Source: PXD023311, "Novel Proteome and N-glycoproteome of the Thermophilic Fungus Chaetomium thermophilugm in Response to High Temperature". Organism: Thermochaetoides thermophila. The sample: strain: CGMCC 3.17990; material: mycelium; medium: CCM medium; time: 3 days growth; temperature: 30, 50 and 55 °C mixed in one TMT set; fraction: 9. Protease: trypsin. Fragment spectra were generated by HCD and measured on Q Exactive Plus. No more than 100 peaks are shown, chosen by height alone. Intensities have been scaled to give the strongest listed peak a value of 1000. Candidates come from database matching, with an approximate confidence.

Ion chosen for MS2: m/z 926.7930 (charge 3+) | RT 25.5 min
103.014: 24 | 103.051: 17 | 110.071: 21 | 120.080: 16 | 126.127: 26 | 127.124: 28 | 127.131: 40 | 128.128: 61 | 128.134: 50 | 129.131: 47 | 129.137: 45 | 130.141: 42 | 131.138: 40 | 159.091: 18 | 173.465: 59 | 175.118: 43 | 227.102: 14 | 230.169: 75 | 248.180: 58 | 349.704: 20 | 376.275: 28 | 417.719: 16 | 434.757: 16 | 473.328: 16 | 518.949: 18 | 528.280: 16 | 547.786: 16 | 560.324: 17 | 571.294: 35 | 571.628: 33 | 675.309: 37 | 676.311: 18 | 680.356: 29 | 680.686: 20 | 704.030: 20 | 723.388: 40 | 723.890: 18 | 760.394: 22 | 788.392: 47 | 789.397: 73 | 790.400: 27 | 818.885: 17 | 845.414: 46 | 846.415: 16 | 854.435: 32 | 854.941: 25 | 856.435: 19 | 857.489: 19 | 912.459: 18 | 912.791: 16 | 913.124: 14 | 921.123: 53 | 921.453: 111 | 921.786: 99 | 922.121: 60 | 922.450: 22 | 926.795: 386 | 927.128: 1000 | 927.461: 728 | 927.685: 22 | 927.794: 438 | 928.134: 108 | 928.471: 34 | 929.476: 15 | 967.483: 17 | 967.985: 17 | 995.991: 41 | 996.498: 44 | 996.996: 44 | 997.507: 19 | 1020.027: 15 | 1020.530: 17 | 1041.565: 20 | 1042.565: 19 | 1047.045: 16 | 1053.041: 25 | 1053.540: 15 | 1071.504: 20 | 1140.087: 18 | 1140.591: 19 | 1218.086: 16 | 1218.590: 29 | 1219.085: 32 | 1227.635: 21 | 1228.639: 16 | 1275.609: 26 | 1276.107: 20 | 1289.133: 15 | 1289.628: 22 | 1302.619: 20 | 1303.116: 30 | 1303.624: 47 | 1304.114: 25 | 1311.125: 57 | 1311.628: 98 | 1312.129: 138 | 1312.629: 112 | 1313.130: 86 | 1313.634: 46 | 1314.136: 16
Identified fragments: {"175.118": "y1", "789.397": "y7", "854.435": "y14²⁺", "967.483": "y16²⁺", "995.991": "y17²⁺", "1218.086": "y21²⁺", "675.309": "b4", "788.392": "b5", "845.414": "b6", "1071.504": "b8", "1302.619": "b21²⁺", "1041.565": "y9-NH3", "1227.635": "y10-NH3", "760.394": "a5", "921.123": "prec-NH3³⁺", "926.795": "prec³⁺", "120.080": "Imm-F", "159.091": "Imm-W", "230.169": "whole tag", "126.127": "reporter ion", "127.124": "reporter ion", "127.131": "reporter ion", "128.128": "reporter ion", "128.134": "reporter ion", "129.131": "reporter ion", "129.137": "reporter ion", "130.141": "reporter ion", "131.138": "reporter ion", "676.311": "b4+i", "790.400": "y7+i", "846.415": "b6+i", "854.941": "y14²⁺+i", "921.453": "prec-NH3³⁺+i", "921.786": "prec-NH3³⁺+2i", "922.121": "prec-NH3³⁺+3i", "927.128": "prec³⁺+i", "927.461": "prec³⁺+2i", "927.794": "prec³⁺+3i", "967.985": "y16²⁺+i", "996.498": "y17²⁺+i", "996.996": "y17²⁺+2i", "1042.565": "y9-NH3+i", "1218.590": "y21²⁺+i", "1219.085": "y21²⁺+2i", "1228.639": "y10-NH3+i", "1303.116": "b21²⁺+i", "1303.624": "b21²⁺+2i"}
Candidate peptides:
#1 (+229.16)-NGNC(+57.02)IGPETQSFWLRPNAQGFR (90%)
Formula: C119[13C]4H185N36[15N]O35S
Theoretical neutral mass: 2777.3659 Da
Precursor mass error: -3.1 ppm
Matched intensity: 72%
Bonds covered: 7 of 21
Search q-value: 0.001
Organism: Chaetomium thermophilum
Stretches of unproven order: G2-C4, P7-E8, T9-R15, P16-F21